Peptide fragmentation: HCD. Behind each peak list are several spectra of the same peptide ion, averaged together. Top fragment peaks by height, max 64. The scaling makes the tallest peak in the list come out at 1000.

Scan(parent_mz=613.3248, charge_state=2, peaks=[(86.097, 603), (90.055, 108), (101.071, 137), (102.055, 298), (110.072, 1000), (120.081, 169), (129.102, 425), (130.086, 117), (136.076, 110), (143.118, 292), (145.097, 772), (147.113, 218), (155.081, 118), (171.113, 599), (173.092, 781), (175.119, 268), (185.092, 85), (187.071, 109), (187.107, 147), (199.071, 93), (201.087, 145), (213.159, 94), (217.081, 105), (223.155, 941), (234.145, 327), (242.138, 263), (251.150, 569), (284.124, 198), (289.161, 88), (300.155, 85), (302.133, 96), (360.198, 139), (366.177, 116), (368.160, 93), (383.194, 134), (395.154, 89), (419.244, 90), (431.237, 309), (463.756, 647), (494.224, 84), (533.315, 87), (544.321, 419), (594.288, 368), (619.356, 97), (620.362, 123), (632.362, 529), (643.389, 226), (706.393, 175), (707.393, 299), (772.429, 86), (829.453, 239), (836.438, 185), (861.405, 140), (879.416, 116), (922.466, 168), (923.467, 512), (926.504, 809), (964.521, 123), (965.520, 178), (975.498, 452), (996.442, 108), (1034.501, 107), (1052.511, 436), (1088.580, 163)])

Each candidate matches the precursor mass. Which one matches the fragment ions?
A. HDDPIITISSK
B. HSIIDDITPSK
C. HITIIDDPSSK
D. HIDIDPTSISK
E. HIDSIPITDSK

D; HIDIDPTSISK.

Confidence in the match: 99%
Annotated peaks:
* 110.072 = immonium H
* 223.155 = a2
* 86.097 = immonium L/I
* 251.150 = b2
* 632.362 = y6
* 975.498 = y9
* 129.102 = y1-H2O
* 594.288 = b5
* 234.145 = y2
* 147.113 = y1
* 1088.580 = y10
* 861.405 = b8-H2O
* 130.086 = y1-NH3
* 879.416 = b8
* 366.177 = b3